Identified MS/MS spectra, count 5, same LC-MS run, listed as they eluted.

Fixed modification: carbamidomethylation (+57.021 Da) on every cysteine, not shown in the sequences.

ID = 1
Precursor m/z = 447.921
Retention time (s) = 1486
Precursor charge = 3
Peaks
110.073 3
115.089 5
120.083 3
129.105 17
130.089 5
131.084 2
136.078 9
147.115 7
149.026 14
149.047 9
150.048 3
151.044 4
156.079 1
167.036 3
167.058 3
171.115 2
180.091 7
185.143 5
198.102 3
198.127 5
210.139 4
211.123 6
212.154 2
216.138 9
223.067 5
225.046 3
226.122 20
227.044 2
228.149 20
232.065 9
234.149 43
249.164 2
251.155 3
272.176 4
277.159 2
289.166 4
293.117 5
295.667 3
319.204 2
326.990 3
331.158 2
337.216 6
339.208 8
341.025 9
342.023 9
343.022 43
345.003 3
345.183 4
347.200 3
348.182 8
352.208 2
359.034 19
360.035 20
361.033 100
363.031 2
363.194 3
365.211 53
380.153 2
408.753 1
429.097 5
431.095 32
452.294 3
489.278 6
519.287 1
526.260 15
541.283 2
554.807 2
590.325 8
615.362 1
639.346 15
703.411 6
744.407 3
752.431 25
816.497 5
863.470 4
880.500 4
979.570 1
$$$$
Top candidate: VKHPQLLYESK
Confidence: 99%
Elemental formula: C62H100N16O17
Protein's organism: Homo sapiens
Explained peaks: {"147.12": "y1", "234.15": "y2", "363.19": "y3", "526.26": "y4", "639.35": "y5", "752.43": "y6", "880.50": "y7", "489.28": "y8++", "129.11": "y1-H2O", "130.09": "y1-NH3", "216.14": "y2-H2O", "345.18": "y3-H2O", "863.47": "y7-NH3", "339.21": "int(PQL)", "380.15": "int(YES)", "452.29": "int(PQLL)", "519.29": "int(LLYE)", "615.36": "int(PQLLY)", "744.41": "int(PQLLYE)", "110.07": "H immonium", "136.08": "Y immonium"}

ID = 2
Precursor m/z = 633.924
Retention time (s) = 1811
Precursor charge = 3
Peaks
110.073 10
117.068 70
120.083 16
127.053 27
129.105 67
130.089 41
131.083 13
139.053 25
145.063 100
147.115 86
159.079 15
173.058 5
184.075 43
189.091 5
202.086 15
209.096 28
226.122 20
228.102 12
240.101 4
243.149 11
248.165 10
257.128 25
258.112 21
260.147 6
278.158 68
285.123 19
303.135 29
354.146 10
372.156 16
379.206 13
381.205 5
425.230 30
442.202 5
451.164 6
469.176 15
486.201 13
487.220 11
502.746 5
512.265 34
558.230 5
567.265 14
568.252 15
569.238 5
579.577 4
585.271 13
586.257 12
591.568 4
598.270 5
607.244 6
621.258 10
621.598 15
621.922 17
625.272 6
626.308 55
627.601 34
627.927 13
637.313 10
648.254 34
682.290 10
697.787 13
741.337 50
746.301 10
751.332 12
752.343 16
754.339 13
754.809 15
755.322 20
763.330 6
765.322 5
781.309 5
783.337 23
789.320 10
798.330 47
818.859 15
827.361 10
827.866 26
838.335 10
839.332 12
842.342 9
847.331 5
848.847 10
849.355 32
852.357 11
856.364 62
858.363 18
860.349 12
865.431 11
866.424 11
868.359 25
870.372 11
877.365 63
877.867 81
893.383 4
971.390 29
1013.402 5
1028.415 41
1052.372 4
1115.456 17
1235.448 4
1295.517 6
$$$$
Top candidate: GSGTSNVGTSGDHDDSFMK as its M+1 isotope
Confidence: 85%
Elemental formula: C75H115N23O33S
Explained peaks: {"147.12": "y1", "278.16": "y2", "425.23": "y3", "512.27": "y4", "145.06": "b2", "202.09": "b3", "303.14": "b4", "129.11": "y1-H2O", "130.09": "y1-NH3", "260.15": "y2-H2O", "127.05": "b2-H2O", "184.08": "b3-H2O", "285.12": "b4-H2O", "372.16": "b5-H2O", "486.20": "b6-H2O", "585.27": "b7-H2O", "586.26": "b7-NH3", "117.07": "a2", "627.60": "parent-H2O+++", "110.07": "H immonium", "120.08": "F immonium"}

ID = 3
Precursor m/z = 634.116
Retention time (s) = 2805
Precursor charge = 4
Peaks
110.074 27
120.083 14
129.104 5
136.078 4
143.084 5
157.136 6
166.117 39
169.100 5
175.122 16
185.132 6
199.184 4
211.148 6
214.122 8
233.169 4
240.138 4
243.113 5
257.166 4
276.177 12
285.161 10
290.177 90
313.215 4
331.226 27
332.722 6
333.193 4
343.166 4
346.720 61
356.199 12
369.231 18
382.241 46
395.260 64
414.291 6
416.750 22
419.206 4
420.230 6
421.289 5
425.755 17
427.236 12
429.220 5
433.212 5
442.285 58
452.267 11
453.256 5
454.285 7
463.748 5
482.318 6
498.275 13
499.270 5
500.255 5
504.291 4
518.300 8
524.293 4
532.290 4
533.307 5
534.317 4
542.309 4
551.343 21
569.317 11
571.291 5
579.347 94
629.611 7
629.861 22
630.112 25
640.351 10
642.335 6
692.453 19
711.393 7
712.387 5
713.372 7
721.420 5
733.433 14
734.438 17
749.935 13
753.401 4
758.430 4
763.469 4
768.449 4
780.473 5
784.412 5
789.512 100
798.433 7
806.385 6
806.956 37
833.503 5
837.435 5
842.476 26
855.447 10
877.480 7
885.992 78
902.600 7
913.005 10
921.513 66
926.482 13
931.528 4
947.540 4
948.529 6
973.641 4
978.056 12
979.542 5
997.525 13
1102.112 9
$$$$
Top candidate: RTALHLASANGNSEVVKLLLDRR
Confidence: 99%
Elemental formula: C108H189N37O33
Explained peaks: {"175.12": "y1", "331.23": "y2", "166.12": "y2++", "721.42": "y12++", "749.94": "y13++", "806.96": "y14++", "842.48": "y15++", "885.99": "y16++", "921.51": "y17++", "978.06": "y18++", "442.29": "b4", "579.35": "b5", "290.18": "b5++", "346.72": "b6++", "763.47": "b7", "382.24": "b7++", "425.76": "b8++", "518.30": "b10++", "931.53": "b18++", "1102.11": "b21++", "313.22": "y2-H2O", "429.22": "y3-NH3", "542.31": "y4-NH3", "877.48": "y16-NH3++", "913.01": "y17-NH3++", "416.75": "b8-H2O++", "452.27": "b9-H2O++", "979.54": "b19-NH3++", "414.29": "a4", "629.61": "parent-H2O++++", "629.86": "parent-NH3++++", "157.14": "int(AL-CO)", "185.13": "int(AL)", "243.11": "int(ANG)", "110.07": "H immonium", "630.11": "parent-NH3++++ iso1"}

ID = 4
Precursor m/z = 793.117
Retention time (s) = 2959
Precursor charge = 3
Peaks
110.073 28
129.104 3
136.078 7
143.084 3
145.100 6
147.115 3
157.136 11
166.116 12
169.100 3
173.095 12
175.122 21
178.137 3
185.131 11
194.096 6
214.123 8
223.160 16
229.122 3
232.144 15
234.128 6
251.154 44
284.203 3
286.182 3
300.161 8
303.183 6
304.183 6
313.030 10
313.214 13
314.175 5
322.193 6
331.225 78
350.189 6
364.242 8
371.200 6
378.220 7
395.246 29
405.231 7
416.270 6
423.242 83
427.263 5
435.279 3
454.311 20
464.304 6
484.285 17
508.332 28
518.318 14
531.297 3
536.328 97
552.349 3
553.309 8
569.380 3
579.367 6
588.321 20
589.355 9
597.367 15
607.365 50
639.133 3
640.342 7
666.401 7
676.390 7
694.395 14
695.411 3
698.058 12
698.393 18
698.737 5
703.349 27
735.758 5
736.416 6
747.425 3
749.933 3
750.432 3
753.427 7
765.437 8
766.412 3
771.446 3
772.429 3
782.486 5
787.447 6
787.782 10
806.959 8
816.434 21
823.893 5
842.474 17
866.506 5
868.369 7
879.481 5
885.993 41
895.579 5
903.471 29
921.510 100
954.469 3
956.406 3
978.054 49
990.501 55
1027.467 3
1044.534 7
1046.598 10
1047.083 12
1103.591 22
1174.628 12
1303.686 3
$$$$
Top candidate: TALHLASANGNSEVVKLLLDRR
Confidence: 90%
Elemental formula: C102H177N33O32
Explained peaks: {"175.12": "y1", "331.23": "y2", "166.12": "y2++", "749.93": "y13++", "806.96": "y14++", "842.47": "y15++", "885.99": "y16++", "921.51": "y17++", "978.05": "y18++", "1046.60": "y19++", "173.10": "b2", "286.18": "b3", "423.24": "b4", "536.33": "b5", "607.37": "b6", "304.18": "b6++", "694.40": "b7", "765.44": "b8", "879.48": "b9", "313.21": "y2-H2O", "895.58": "y7-H2O", "405.23": "b4-H2O", "518.32": "b5-H2O", "589.36": "b6-H2O", "676.39": "b7-H2O", "747.43": "b8-H2O", "145.10": "a2", "395.25": "a4", "508.33": "a5", "579.37": "a6", "666.40": "a7", "787.45": "parent-NH3+++", "157.14": "int(AL-CO)", "185.13": "int(AL)", "223.16": "int(LH-CO)", "229.12": "int(EV)", "251.15": "int(LH)", "322.19": "int(ALH)", "364.24": "int(LHL)", "435.28": "int(ALHL)", "110.07": "H immonium", "750.43": "y13++ iso1", "787.78": "parent-NH3+++ iso1"}

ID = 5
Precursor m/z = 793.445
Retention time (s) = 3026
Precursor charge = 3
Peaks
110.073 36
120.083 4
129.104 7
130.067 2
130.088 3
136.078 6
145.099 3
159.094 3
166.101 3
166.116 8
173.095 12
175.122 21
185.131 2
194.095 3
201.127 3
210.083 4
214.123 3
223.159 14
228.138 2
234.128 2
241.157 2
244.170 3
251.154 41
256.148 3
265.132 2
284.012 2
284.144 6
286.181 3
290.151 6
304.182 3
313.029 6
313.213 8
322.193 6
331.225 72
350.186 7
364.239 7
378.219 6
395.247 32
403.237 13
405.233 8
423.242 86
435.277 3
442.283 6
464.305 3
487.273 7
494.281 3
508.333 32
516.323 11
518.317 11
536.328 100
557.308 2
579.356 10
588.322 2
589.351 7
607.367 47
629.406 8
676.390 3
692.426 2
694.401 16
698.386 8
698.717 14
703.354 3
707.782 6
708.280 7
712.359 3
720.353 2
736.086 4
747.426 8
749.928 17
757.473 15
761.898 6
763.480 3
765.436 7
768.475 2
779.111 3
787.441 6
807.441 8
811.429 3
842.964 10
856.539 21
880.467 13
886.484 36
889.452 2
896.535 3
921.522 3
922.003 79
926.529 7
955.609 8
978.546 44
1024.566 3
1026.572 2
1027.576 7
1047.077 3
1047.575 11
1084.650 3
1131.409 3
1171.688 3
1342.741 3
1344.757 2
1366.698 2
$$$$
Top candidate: TALHLASAN[Deamidated]GNSEVVKLLLDRR
Confidence: 90%
Elemental formula: C102H176N32O33
Explained peaks: {"175.12": "y1", "331.23": "y2", "166.12": "y2++", "886.48": "y16++", "922.00": "y17++", "978.55": "y18++", "1047.08": "y19++", "173.10": "b2", "286.18": "b3", "423.24": "b4", "536.33": "b5", "607.37": "b6", "304.18": "b6++", "694.40": "b7", "765.44": "b8", "880.47": "b9", "1366.70": "b14", "1024.57": "b20++", "313.21": "y2-H2O", "768.48": "y6-NH3", "405.23": "b4-H2O", "518.32": "b5-H2O", "589.35": "b6-H2O", "676.39": "b7-H2O", "747.43": "b8-H2O", "145.10": "a2", "395.25": "a4", "508.33": "a5", "787.44": "parent-H2O+++", "185.13": "int(AL)", "223.16": "int(LH-CO)", "251.15": "int(LH)", "322.19": "int(ALH)", "364.24": "int(LHL)", "435.28": "int(ALHL)", "110.07": "H immonium"}

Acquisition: Sample: Homo sapiens. Peptides were produced with trypsin as the protease. The fragmentation method was HCD.